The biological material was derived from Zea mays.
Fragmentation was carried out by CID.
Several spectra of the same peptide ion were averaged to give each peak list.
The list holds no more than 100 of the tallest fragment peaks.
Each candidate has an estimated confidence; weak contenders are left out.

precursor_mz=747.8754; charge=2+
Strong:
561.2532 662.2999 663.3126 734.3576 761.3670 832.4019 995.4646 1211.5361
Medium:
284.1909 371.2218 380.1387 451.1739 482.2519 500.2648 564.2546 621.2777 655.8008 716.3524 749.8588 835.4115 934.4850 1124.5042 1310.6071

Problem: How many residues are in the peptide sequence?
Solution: Residues: 15.

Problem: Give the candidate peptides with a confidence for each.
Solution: AIVSEYAVTGNDAGK
Confidence: confident

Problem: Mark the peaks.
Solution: 284.1909 -> b3, 371.2218 -> b4, 380.1387 -> int SEY, 451.1739 -> int SEYA, 482.2519 -> b5-H2O, 500.2648 -> b5, 561.2532 -> y6, 655.8008 -> y13^2, 662.2999 -> y7, 663.3126 -> y7 13C, 716.3524 -> b7-H2O, 734.3576 -> b7, 761.3670 -> y8, 832.4019 -> y9, 934.4850 -> b9, 995.4646 -> y10, 1124.5042 -> y11, 1211.5361 -> y12, 1310.6071 -> y13

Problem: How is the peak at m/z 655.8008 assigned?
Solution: The signal at m/z 655.8008 is annotated y13^2: the last 13 residues (VSEYAVTGNDAGK), charge 2+.

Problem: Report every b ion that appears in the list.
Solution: b3, b4, b5, b7 and b9.